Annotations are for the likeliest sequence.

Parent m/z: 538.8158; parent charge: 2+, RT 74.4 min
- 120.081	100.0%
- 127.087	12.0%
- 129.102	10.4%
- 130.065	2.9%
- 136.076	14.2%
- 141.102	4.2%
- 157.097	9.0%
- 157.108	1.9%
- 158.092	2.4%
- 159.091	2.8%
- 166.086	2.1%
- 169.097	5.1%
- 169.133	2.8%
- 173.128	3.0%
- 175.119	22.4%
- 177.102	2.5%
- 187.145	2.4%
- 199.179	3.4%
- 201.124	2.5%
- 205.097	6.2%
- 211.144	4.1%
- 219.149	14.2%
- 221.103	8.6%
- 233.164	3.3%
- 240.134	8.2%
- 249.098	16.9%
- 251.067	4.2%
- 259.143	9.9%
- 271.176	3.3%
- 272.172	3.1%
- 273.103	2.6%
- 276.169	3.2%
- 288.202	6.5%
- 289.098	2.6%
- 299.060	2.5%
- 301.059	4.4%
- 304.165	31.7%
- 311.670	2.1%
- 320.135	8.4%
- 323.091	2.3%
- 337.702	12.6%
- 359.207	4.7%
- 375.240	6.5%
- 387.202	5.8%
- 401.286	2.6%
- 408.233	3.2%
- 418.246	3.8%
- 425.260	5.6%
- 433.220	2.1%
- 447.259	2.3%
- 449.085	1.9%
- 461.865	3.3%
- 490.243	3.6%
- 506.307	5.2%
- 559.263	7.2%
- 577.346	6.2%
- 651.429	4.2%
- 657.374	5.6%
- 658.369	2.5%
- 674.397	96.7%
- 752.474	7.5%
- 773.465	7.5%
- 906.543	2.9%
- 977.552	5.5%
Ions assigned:
- 120.081: Imm-F
- 674.397: y6
- 304.165: b3
- 175.119: y1
- 337.702: y6²⁺
- 129.102: a2
- 157.097: b2
- 240.134: internal PAA
- 773.465: y7
- 288.202: y2
- 205.097: internal GF
- 577.346: y5
- 387.202: internal PAAF
- 657.374: y6-NH3
- 977.552: y9
- 506.307: y4
- 169.097: internal PA
- 141.102: internal PA-CO
- 418.246: y3-NH3
- 271.176: y2-NH3
- 276.169: a3
- 177.102: internal GF-CO
- 158.092: y1-NH3
- 157.108: y1-H2O
Putative IDs:
1. VGFVPAAFLR, probability 99%
Calculated mass: 1075.6179 Da; Mass error: -0.7 ppm; Share of listed intensity explained: 65%; Backbone bonds with an ion: 8 of 9; Source protein: Spectrin (PTSG_09540, F2ULA6); Position in protein: 1040-1049; Organism: Salpingoeca rosetta; Order taken from the database: A7-F8

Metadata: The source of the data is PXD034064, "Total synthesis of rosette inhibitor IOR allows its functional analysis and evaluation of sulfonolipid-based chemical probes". The peptides result from digestion with trypsin.